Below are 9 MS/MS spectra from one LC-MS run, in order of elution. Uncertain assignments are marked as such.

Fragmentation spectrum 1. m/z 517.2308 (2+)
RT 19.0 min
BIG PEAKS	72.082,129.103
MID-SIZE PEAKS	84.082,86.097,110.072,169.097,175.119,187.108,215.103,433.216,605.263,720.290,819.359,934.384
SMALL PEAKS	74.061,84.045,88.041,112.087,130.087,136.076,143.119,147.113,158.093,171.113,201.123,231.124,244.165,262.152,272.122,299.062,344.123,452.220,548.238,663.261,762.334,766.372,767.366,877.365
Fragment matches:
imm V: 72.082
y6: 720.290
a2: 187.108
y5: 605.263
y7: 819.359
b2: 215.103
y8: 934.384
y1: 175.119
y4: 433.216
imm R-NH3: 112.087
y2: 262.152
y1-NH3: 158.093
imm D: 88.041
Candidates:
  VDVDD(+57.02)GNSR - about even
  VDVD(+57.02)DGNSR - less likely
The doubt is over which residue is modified.

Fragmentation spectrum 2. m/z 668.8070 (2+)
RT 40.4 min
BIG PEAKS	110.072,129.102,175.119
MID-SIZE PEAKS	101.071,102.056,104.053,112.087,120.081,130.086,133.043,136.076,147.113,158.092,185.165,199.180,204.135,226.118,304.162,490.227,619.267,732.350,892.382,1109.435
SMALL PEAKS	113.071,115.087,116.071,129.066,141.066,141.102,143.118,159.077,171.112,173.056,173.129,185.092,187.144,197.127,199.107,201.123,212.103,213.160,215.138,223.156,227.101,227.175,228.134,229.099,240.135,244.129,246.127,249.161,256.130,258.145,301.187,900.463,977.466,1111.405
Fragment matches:
y1: 175.119
a2: 199.180
y9: 1109.435
imm C(cam): 133.043
y7: 892.382
y5: 619.267
y4: 490.227
y2: 304.162
y6: 732.350
y1-NH3: 158.092
imm E: 102.056
imm R-NH3: 112.087
b2: 227.175
Candidates:
  LLGC(+57.02)C(+57.02)IEGEER via the M+1 peak - about even
  ILGC(+57.02)C(+57.02)IEGEER via the M+1 peak - about even
The I/L forms fit the peaks equally well.

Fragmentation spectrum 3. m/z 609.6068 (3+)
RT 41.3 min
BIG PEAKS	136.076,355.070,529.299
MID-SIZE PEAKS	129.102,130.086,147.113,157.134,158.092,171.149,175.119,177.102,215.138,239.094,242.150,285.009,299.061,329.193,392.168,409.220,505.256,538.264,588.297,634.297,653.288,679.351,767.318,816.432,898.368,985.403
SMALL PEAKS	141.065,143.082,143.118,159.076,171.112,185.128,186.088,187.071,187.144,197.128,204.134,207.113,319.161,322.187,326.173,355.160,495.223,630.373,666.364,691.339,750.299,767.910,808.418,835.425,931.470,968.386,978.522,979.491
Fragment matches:
imm Y: 136.076
y1: 175.119
b7: 679.351
y8: 985.403
b4: 409.220
y4: 538.264
y5: 653.288
y1-NH3: 158.092
y7: 898.368
a2: 157.134
b3: 322.187
y6-NH3: 750.299
b2: 185.128
int(SA): 159.076
int(SA-H2O): 141.065
Candidates:
  AIHSAQAYSMNDEFSR - highly likely
  AIHSAQAYAM(+15.99)NDEFSR - less likely
The evidence is split between these peptides.

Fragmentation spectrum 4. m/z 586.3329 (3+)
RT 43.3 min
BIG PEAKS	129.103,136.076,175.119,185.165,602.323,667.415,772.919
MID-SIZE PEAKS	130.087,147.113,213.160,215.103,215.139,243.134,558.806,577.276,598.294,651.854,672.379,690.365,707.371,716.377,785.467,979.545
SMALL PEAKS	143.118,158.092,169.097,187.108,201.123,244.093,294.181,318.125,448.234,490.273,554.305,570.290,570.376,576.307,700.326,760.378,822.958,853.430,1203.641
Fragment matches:
a2: 185.165
y13 2+: 772.919
y10 2+: 602.323
y1: 175.119
b2: 213.160
y6: 672.379
y11 2+: 651.854
y12 2+: 716.377
y12-H2O 2+: 707.371
int(LE): 243.134
y9 2+: 558.806
y7: 785.467
int(LE-CO): 215.139
y8: 979.545
y8 2+: 490.273
int(VS): 187.108
y10: 1203.641
y1-NH3: 158.092
int(VS-H2O): 169.097
Candidates:
  LVLEVSHH(+57.02)LGQNVVR - highly likely

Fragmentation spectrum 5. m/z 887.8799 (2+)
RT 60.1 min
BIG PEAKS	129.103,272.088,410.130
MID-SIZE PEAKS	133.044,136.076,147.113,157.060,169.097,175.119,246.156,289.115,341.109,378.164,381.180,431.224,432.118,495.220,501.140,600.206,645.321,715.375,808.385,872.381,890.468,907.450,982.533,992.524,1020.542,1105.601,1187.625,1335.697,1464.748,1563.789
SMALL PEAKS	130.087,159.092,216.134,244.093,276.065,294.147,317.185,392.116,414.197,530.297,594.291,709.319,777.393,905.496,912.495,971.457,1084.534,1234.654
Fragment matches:
b3: 272.088
y1-H2O: 129.103
imm Y: 136.076
y7-CH4SO: 808.385
y9-CH4SO: 1020.542
b4: 432.118
b2: 157.060
y4-CH4SO: 431.224
y7: 872.381
y6-CH4SO: 645.321
y8-CH4SO: 907.450
y3: 381.180
imm C(cam): 133.044
int(VYD): 378.164
y4: 495.220
y1: 147.113
a3: 244.093
y6: 709.319
y5-CH4SO: 530.297
y1-NH3: 130.087
y8: 971.457
y3-CH4SO: 317.185
y5: 594.291
y9: 1084.534
y2: 294.147
Candidates:
  (+27.99)-GADC(+57.02)C(+57.02)VLVYDVNSM(+15.99)K - highly likely

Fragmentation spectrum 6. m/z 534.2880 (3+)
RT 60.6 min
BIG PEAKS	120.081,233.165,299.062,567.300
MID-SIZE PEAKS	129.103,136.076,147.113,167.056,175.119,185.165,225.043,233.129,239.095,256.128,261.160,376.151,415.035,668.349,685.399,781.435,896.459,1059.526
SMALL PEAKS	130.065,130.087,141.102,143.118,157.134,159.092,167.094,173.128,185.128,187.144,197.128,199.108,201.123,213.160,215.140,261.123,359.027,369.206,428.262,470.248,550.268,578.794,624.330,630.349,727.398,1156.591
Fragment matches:
imm F: 120.081
y4: 567.300
a2: 233.165
imm Y: 136.076
int(PYD): 376.151
b2: 261.160
y7: 896.459
int(PY-CO): 233.129
y1: 175.119
y5: 668.349
y6: 781.435
y8: 1059.526
int(TP): 199.108
y9 2+: 578.794
y9: 1156.591
int(LA-CO): 157.134
y4-NH3: 550.268
y2: 369.206
int(PY): 261.123
y3: 470.248
int(LT-CO): 187.144
int(LT): 215.140
int(LT-H2O): 197.128
int(LA): 185.128
Candidates:
  LFLAPYDLTPTH(+57.02)R - highly likely

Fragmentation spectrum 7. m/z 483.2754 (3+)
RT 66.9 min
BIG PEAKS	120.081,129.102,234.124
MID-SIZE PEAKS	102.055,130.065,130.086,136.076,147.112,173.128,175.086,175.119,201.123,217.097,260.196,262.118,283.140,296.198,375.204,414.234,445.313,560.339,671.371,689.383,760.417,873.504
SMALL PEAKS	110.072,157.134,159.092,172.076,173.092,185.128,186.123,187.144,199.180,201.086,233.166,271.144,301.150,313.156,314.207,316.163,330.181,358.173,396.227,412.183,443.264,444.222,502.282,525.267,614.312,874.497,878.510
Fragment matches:
imm F: 120.081
y1-H2O: 129.102
a2: 234.124
int(LS-CO): 173.128
y5: 560.339
y7: 760.417
int(LS): 201.123
y4: 445.313
y1: 147.112
y1-NH3: 130.086
y8: 873.504
y6: 689.383
imm E: 102.055
b2: 262.118
b6-NH3: 671.371
int(LSL-H2O): 296.198
int(N(+0.98)GKL): 414.234
b3: 375.204
y2: 260.196
b4-H2O: 444.222
int(GK): 186.123
int(LA-CO): 157.134
int(LSL): 314.207
int(LA): 185.128
int(N(+0.98)GK): 301.150
int(AE): 201.086
int(AE-CO): 173.092
b3-NH3: 358.173
Candidates:
  NFLSLLAEN(+0.98)GKLK - almost certain

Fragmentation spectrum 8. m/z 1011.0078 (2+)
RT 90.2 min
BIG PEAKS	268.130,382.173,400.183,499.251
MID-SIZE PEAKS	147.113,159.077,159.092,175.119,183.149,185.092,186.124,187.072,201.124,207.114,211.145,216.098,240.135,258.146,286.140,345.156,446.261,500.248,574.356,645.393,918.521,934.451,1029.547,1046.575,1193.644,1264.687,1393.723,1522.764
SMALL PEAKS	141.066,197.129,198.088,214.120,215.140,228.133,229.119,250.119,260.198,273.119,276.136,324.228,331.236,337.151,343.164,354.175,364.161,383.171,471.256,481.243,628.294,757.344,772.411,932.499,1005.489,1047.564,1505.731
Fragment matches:
b4-H2O: 382.173
b3-H2O: 268.130
b5: 499.251
b4: 400.183
b3: 286.140
y6: 645.393
y13: 1522.764
y10: 1193.644
y11: 1264.687
y12: 1393.723
y1: 147.113
y8: 918.521
y5: 574.356
y4: 446.261
a3: 258.146
int(GT): 159.077
b2: 185.092
int(TN): 216.098
y9: 1046.575
int(DA): 187.072
int(NV-CO): 186.124
y9-NH3: 1029.547
int(VE-CO): 201.124
y2: 260.198
int(GT-H2O): 141.066
int(VE): 229.119
y3: 331.236
int(FQ): 276.136
int(TN-H2O): 198.088
b7: 757.344
int(NVE): 343.164
b6: 628.294
int(GTN): 273.119
a5: 471.256
b5-H2O: 481.243
int(NV): 214.120
y13-NH3: 1505.731
Candidates:
  (+27.99)-VGTNVEEAFQC(+57.02)IAKDALK - highly likely

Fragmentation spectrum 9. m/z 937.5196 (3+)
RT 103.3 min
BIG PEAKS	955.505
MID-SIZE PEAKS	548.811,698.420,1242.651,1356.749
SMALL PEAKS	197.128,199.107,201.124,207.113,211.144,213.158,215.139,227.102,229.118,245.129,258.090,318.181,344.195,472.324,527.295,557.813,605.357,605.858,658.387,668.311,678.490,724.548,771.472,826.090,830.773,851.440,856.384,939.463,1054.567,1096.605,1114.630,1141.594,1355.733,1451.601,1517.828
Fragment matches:
y8: 955.505
b11: 1356.749
y11: 1242.651
y6: 698.420
b9-H2O 2+: 548.811
int(TI): 215.139
y9: 1054.567
y10: 1141.594
b5: 658.387
b9-H2O: 1096.605
b6: 771.472
int(PE-CO): 199.107
int(EV-CO): 201.124
int(PE): 227.102
int(VP): 197.128
b9: 1114.630
int(PC(+57.02)): 258.090
b9 2+: 557.813
b10-H2O 2+: 605.357
y4: 472.324
y12: 1355.733
int(EV): 229.118
int(VL): 213.158
int(PC(+57.02)PELA): 668.311
b4-H2O: 527.295
Candidates:
  (+27.99)-KIFQILNQTIEVLTSVPC(+57.02)PELALR - less likely
  K(+27.99)IFQILNQTIEVLTSVPC(+57.02)PELALR - less likely
The doubt is over which residue is modified.

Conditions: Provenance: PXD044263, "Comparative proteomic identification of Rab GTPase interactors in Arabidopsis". Sample from Arabidopsis thaliana. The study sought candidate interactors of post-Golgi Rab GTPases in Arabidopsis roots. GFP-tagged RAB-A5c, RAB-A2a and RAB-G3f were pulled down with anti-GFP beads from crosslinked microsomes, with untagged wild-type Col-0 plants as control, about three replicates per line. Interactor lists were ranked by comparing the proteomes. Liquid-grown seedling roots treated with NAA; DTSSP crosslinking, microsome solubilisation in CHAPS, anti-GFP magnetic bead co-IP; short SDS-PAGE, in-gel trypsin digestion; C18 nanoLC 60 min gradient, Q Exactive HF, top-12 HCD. Conditions of this sample: strain: Col-0; material: roots; treatment: naphthyl acetic acid; dose: 5 µM; time: 3 days after treatment (17 days growth); medium: 0.3x Murashige and Skoog, 1% sucrose, liquid; extract: anti-GFP co-immunoprecipitation of crosslinked microsomes. Digestion protease: trypsin.